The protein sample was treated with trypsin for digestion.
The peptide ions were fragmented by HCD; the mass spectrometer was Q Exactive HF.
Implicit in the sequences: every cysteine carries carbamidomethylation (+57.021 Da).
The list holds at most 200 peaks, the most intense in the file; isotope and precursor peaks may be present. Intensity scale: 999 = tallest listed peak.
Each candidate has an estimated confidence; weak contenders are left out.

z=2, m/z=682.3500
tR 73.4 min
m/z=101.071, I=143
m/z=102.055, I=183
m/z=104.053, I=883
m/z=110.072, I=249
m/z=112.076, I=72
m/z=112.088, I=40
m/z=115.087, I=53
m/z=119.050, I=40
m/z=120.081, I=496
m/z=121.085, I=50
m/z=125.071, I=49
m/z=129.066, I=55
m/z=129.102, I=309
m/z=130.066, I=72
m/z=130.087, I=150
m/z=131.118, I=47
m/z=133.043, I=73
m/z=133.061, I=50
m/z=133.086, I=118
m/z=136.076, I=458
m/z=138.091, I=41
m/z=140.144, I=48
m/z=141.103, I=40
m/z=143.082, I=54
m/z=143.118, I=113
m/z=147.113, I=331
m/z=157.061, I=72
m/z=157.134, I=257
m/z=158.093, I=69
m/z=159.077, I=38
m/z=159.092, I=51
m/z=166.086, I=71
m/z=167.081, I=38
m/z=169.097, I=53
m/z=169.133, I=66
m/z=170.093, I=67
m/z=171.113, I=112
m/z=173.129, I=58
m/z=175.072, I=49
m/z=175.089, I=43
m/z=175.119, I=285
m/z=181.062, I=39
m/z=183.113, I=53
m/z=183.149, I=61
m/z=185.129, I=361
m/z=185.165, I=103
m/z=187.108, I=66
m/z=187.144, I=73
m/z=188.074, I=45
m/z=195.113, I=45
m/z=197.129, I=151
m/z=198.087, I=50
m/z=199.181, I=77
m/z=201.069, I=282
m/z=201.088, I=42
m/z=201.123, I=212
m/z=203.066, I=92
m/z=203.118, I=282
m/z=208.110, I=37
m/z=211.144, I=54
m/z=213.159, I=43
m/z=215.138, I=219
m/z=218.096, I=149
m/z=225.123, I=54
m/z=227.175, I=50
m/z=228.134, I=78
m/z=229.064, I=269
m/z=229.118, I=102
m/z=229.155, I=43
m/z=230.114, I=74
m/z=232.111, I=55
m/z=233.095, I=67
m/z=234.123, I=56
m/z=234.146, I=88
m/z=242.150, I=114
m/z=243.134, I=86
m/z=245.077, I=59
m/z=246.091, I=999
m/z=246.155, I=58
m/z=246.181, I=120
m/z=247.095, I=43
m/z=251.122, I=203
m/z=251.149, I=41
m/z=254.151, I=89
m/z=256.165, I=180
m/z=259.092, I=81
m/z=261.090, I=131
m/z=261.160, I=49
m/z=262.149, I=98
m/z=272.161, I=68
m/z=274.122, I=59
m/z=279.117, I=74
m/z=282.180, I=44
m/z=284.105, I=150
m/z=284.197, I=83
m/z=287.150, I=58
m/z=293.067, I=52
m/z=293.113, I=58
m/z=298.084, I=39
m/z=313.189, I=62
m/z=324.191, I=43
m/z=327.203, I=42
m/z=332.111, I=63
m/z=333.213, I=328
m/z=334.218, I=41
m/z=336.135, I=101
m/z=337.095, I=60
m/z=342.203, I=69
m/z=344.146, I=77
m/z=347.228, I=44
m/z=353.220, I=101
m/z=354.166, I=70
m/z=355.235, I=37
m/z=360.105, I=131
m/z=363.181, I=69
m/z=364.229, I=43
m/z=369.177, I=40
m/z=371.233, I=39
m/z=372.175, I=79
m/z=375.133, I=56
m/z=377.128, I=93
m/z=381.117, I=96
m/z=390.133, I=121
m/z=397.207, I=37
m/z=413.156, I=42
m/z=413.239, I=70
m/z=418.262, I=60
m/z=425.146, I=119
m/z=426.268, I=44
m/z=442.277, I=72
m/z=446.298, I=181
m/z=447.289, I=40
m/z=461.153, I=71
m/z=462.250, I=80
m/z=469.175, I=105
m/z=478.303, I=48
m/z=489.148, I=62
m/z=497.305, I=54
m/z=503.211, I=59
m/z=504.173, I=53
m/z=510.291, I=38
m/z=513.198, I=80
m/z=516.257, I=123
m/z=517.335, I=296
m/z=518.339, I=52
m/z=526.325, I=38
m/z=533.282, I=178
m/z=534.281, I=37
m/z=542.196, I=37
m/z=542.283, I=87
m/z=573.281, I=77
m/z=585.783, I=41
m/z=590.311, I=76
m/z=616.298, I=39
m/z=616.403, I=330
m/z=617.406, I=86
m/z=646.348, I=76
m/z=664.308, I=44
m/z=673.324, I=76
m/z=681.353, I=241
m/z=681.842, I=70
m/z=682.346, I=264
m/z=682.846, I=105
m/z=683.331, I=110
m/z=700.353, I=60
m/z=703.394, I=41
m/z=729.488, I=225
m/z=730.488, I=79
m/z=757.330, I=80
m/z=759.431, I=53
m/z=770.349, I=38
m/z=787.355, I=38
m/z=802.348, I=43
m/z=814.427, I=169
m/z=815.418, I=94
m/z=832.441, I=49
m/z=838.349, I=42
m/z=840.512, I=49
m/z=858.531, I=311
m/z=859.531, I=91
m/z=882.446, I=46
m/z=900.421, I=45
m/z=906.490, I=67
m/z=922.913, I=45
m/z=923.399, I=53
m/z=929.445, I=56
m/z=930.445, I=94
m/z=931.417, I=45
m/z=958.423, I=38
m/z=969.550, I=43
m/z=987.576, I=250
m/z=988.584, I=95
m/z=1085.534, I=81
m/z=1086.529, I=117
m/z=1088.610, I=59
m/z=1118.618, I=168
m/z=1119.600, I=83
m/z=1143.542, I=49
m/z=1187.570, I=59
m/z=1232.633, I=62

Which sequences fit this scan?
MNMEEIVALSVK
Match probability: 99%

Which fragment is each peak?
246.091 b2, 104.053 Imm-M, 147.113 y1, 616.403 y6, 333.213 y3, 858.531 y8, 129.102 y1-H2O, 517.335 y5, 229.064 b2-NH3, 987.576 y9, 729.488 y7, 102.055 Imm-E, 446.298 y4, 1118.618 y10, 130.087 y1-NH3, 218.096 a2, 360.105 b3-NH3, 390.133 int MEE, 246.181 y2, 988.584 y9 M+1, 377.128 b3, 859.531 y8 M+1, 254.151 int ALS-H2O, 617.406 y6 M+1, 284.197 int IVA, 372.175 int EEI, 730.488 y7 M+1, 354.166 int EEI-H2O, 413.239 int EIVA, 342.203 int EIV, 272.161 int ALS, 489.148 b4-NH3, 375.133 int NME, 504.173 int NMEE, 518.339 y5 M+1, 840.512 y8-H2O, 324.191 int EIV-H2O, 229.155 y2-NH3, 247.095 b2 M+1, 334.218 y3 M+1

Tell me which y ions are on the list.
y1, y2, y3, y4, y5, y6, y7, y8, y9 and y10.

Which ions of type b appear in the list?
b2 and b3.